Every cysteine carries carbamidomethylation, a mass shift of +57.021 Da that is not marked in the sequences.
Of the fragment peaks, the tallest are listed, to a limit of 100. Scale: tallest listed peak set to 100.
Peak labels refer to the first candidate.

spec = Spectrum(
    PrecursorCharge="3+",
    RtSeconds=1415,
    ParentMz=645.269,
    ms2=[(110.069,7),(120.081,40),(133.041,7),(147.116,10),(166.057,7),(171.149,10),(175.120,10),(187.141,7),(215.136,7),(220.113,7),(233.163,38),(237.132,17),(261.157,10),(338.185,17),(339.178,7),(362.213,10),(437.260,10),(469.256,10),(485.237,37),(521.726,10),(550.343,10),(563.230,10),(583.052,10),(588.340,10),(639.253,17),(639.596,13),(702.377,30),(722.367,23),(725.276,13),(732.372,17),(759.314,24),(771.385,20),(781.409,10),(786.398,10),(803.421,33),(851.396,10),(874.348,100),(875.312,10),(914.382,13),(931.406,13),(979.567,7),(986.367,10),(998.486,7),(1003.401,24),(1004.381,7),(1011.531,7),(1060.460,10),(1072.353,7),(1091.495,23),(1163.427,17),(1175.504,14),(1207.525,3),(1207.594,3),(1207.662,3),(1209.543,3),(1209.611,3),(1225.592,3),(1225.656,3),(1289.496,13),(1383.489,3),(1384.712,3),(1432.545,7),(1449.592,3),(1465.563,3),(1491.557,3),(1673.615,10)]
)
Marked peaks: 175.120 [y1] | 338.185 [y2] | 759.314 [y5] | 874.348 [y6] | 1003.401 [y7] | 1163.427 [y8] | 1465.563 [y11] | 1673.615 [y13] | 261.157 [b2] | 469.256 [b4] | 771.385 [b7] | 931.406 [b8] | 1060.460 [b9] | 1289.496 [b11] | 725.276 [b12(2+)] | 986.367 [y7-NH3] | 914.382 [b8-NH3] | 521.726 [b9-H2O(2+)] | 1432.545 [b12-NH3] | 233.163 [a2] | 639.596 [precursor-NH3(3+)] | 110.069 [imm(H)] | 120.081 [imm(F)]
Interpretation: FIAHSTNCEDNCFYR (99%)
Modifications: only the fixed ones; Molecular formula: C82H116N24O27S2; Matched intensity: 50%; Bonds covered: 10 of 14; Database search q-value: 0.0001; Protein's organism: Actinidia chinensis; Precursor neutral mass: 1932.785 Da

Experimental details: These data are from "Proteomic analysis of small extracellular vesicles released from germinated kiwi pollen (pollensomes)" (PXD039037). Sample from Actinidia chinensis. Sample conditions: material: extracellular vesicles from pollen; treatment: germinated pollen; medium: germination medium (10% sucrose, boric acid, calcium nitrate). The digesting enzyme was trypsin. Spectrometer: TripleTOF 6600.